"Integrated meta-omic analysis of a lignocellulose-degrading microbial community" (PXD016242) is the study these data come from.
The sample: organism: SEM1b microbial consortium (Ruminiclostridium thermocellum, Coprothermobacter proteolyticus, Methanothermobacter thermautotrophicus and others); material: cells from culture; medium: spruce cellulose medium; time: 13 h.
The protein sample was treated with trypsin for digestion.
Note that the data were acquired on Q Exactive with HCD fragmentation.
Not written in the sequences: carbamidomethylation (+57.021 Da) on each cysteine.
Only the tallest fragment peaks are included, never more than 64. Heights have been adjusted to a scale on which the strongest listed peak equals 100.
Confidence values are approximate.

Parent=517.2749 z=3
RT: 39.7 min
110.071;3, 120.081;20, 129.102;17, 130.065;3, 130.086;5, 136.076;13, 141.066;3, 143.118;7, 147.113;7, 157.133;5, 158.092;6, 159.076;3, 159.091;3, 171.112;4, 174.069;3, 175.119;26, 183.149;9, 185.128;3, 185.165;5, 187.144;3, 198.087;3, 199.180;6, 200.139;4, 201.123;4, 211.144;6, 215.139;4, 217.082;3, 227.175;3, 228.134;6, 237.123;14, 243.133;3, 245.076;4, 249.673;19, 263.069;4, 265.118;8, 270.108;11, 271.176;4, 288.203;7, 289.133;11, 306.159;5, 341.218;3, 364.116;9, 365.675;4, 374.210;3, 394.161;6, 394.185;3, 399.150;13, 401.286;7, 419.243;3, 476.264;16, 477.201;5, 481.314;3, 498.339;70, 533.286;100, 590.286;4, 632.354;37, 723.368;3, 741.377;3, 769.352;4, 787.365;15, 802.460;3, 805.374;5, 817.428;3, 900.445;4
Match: TDM[+15.9949]LLGTGLVGGIMR 0.99
Modifications: oxidation on M3
Formula: C65H116N18O21S2
Precursor error: +1.6 ppm
Bond coverage: 12 of 14
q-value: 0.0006
Source protein: FAD-dependent pyridine nucleotide-disulfide oxidoreductase (TEPIRE1_1469, F4LUX7)
Location: 33-47
Explained peaks: 175.119 [y1], 306.159 [y2], 419.243 [y3], 476.264 [y4], 533.286 [y5], 632.354 [y6], 802.460 [y8], 217.082 [b2], 364.116 [b3], 477.201 [b4], 590.286 [b5], 805.374 [b8], 158.092 [y1-NH3], 289.133 [y2-NH3], 741.377 [b8-CH4SO], 787.365 [b8-H2O], 900.445 [b9-H2O], 141.066 [internal-GT-H2O], 143.118 [internal-LG-CO], 159.076 [internal-GT], 171.112 [internal-LG], 199.180 [internal-LL-CO], 227.175 [internal-LL], 228.134 [internal-GGI], 263.069 [internal-DM[+15.9949]], 374.210 [internal-M[+15.9949]LL]